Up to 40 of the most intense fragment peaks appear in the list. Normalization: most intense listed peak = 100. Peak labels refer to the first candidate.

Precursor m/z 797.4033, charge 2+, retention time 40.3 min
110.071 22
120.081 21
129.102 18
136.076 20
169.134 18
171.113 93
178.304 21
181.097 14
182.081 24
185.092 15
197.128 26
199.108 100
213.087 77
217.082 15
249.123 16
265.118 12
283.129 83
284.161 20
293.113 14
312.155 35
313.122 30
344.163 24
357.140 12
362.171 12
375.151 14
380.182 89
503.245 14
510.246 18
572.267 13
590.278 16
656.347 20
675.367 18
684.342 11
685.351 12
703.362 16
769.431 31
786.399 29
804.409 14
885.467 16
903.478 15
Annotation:
182.081,y1
283.129,y2
380.182,y3
503.245,b5
590.278,b6
703.362,b7
804.409,b8
903.478,b9
656.347,b13 2+
265.118,y2-H2O
362.171,y3-H2O
199.108,b2-NH3
572.267,b6-H2O
685.351,b7-H2O
786.399,b8-H2O
885.467,b9-H2O
675.367,a7
169.134,VP-CO internal
185.092,PD-CO internal
197.128,VP internal
213.087,PD internal
217.082,SE internal
312.155,VPD internal
375.151,SSEA internal
136.076,Y immonium
Proposed sequence: KSSEASITVPDVPTY
Confidence: 0.99
Close rivals: n/a
Formula: C70H112N16O26 | Monoisotopic mass: 1592.7934 Da | Share of listed intensity explained: 66% | Bonds covered: 8 of 14 | Termini: one end was not made by the enzyme | Stretches of unproven order: K1-A5, P10-V12

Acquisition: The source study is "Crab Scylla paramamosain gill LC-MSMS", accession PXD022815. Sample origin: Scylla paramamosain. Proteolytic enzyme: trypsin. The mass spectrometer used was Orbitrap Fusion Lumos, with HCD as the fragmentation method.